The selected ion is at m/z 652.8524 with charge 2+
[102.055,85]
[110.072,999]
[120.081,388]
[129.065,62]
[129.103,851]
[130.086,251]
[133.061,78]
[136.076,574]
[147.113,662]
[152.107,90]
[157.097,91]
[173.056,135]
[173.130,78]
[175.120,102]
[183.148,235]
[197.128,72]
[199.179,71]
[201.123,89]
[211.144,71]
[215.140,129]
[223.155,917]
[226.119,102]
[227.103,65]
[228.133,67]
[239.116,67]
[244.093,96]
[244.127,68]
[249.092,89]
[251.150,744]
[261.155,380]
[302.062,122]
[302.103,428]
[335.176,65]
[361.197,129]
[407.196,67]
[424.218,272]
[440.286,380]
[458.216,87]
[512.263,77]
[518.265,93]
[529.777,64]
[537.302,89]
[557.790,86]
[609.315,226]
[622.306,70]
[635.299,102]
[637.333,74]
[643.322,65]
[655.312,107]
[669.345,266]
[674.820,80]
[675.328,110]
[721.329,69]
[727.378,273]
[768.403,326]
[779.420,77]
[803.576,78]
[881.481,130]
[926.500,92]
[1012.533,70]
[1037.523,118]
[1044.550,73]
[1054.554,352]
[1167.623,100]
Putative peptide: HIQFEILYNK, probability 99%
PTMs: none
Chemical formula: C62H93N15O16
Error: -1.7 ppm
Residues whose order the peaks leave open: H1-I2, F4-E5
Peak identities:
y1: 147.11
y2: 261.16
y3: 424.22
y4: 537.30
y7: 926.50
y8: 1054.55
b2: 251.15
b5: 655.31
b6: 768.40
b7: 881.48
b8: 1044.55
y1-H2O: 129.10
y1-NH3: 130.09
y2-NH3: 244.13
y3-NH3: 407.20
y8-NH3: 1037.52
b3-H2O: 361.20
a2: 223.16
imm(E): 102.06
imm(H): 110.07
imm(F): 120.08
imm(Y): 136.08

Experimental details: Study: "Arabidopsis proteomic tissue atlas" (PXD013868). The biological material was derived from Arabidopsis thaliana. Sample details: strain: Columbia-0; genotype: wild type. enzyme=trypsin. Precursors were fragmented using HCD; instrument: Q Exactive HF.